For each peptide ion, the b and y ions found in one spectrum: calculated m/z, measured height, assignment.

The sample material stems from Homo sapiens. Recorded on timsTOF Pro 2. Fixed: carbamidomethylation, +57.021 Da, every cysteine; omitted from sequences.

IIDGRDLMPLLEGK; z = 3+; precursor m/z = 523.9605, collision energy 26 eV
227.175	87	b2
333.177	37	y3
335.680	71	b6++
559.345	41	y5
614.840	59	y11++
656.398	45	y6
672.353	100	y12++
728.895	78	y13++
783.436	55	b7
900.522	25	y8
914.476	19	b8
1011.529	9	b9

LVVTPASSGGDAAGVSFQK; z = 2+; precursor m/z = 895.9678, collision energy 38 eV
312.228	47	b3
413.276	100	b4
422.240	35	y3
509.272	36	y4
510.329	30	b5
581.366	53	b6
608.340	24	y5
665.362	35	y6
668.398	29	b7
736.399	44	y7
755.430	34	b8
807.436	26	y8
812.451	20	b9
869.473	23	b10
922.463	9	y9
979.484	29	y10
984.500	11	b11
1036.506	28	y11
1055.537	12	b12
1123.538	28	y12
1126.574	13	b13
1210.570	50	y13
1281.607	26	y14
1282.664	12	b15
1378.660	40	y15
1479.707	10	y16
1578.776	17	y17
1644.823	4	b18

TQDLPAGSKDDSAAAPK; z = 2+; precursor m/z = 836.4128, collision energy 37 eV
345.140	100	b3
458.225	75	b4
683.336	57	b7
989.490	81	y10
1214.601	33	y13
1327.685	16	y14
1428.660	86	b15
1442.712	48	y15

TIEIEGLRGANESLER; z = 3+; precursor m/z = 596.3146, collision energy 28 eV
215.139	8	b2
304.162	2	y2
317.164	2	y5++
344.182	15	b3
374.185	2	y6++
417.246	3	y3
438.215	1	y8++
456.761	2	b8++
457.266	4	b4
504.278	5	y4
516.265	4	y9++
572.807	2	y10++
586.308	1	b5
601.318	14	y11++
633.320	2	y5
642.333	2	b12++
643.330	1	b6
665.839	40	y12++
685.849	2	b13++
722.381	33	y13++
747.363	4	y6
756.414	1	b7
786.902	100	y14++
818.400	3	y7
843.444	5	y15++
875.422	3	y8
1154.616	2	b11

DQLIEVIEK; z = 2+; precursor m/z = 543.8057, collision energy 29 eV
244.093	34	b2
276.155	38	y2
357.177	51	b3
389.239	65	y3
470.261	31	b4
488.308	10	y4
599.304	9	b5
617.350	33	y5
730.435	100	y6
843.519	65	y7
940.499	5	b8